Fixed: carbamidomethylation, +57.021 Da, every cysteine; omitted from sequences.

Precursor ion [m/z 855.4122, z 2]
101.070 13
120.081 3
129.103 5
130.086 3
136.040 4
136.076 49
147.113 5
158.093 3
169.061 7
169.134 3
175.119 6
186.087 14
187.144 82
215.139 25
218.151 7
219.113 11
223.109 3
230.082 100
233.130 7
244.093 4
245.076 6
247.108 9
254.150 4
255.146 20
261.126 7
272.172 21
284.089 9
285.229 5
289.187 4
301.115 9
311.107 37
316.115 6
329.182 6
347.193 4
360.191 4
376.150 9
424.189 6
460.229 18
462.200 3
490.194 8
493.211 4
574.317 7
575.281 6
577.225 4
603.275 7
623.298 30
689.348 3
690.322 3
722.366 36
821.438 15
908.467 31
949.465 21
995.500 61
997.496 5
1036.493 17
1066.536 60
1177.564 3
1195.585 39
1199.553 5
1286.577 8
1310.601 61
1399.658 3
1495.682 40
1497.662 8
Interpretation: TLGQDEASSVVYGMPR, probability 0.99
PTMs: none
Molecular formula: C72H116N20O26S
Calculated mass: 1708.8090 Da
Explained intensity: 62%
Bond coverage: 11 of 15
Protein: Protein-glutamate methylesterase/protein-glutamine glutaminase (cheB, S5ZZZ7)
Protein positions: 336-351
What each peak is: y(1) 175.12 | y(2) 272.17 | y(5) 623.30 | y(6) 722.37 | y(7) 821.44 | y(8) 908.47 | y(9) 995.50 | y(10) 1066.54 | y(11) 1195.59 | y(12) 1310.60 | y(14) 1495.68 | b(2) 215.14 | y(1)-NH3 158.09 | y(2)-NH3 255.15 | y(11)-H2O 1177.56 | b(3)-H2O 254.15 | a(2) 187.14 | internal GQ 186.09 | internal QD 244.09 | internal DE 245.08 | internal GQD 301.12 | internal DEA 316.12 | immonium Q 101.07 | immonium Y 136.08
Probably co-isolated: YM[Oxidation]LSYSPYDNIEAK, charge 2, m/z 855.39; its peaks: y(1) 147.11 | y(2) 218.15 | b(2) 311.11 | y(3) 347.19 | b(3) 424.19 | y(5) 574.32 | y(6) 689.35 | y(8) 949.47 | y(9) 1036.49 | y(10) 1199.55

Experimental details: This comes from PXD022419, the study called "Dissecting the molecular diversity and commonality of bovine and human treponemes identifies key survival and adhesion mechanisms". Sample details: organism: Treponema pedis; material: cell pellet. The protease used was trypsin. For these measurements the instrument was Q Exactive.